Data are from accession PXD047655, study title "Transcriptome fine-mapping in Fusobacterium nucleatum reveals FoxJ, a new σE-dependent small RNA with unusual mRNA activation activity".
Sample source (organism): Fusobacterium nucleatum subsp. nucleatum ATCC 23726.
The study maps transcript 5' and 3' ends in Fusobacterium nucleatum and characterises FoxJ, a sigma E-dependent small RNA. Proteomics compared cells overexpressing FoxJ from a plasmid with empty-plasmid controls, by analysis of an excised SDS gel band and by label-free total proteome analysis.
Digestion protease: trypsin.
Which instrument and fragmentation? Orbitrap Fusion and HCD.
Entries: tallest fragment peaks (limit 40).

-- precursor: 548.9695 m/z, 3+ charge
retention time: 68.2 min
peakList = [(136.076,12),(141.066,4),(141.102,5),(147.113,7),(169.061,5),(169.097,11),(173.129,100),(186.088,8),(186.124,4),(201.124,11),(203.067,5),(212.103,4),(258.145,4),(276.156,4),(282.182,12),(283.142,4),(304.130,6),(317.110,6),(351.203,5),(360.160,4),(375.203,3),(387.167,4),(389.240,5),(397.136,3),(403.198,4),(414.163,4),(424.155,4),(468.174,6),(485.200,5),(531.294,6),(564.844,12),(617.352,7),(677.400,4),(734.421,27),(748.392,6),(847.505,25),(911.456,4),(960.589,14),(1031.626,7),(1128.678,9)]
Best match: SISDNPALLGKPTGFK
Certainty: 99%
Mods: none; Molecular formula: C74H121N19O23; Calculated monoisotopic mass: 1643.8883 Da; Precursor error: -1.0 ppm; Intensity explained: 75%; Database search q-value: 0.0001; Observed mass: 1643.887 Da
Assignments: 147.113 y1; 351.203 y3; 677.400 y6; 734.421 y7; 847.505 y8; 960.589 y9; 1031.626 y10; 1128.678 y11; 564.844 y11^2; 201.124 b2; 531.294 y5-H2O; 173.129 a2; 141.102 internal PA-CO; 169.097 internal PA; 186.124 internal GK; 203.067 internal SD; 212.103 internal NP; 282.182 internal PAL; 283.142 internal NPA; 317.110 internal SDN; 403.198 internal PTGF; 414.163 internal SDNP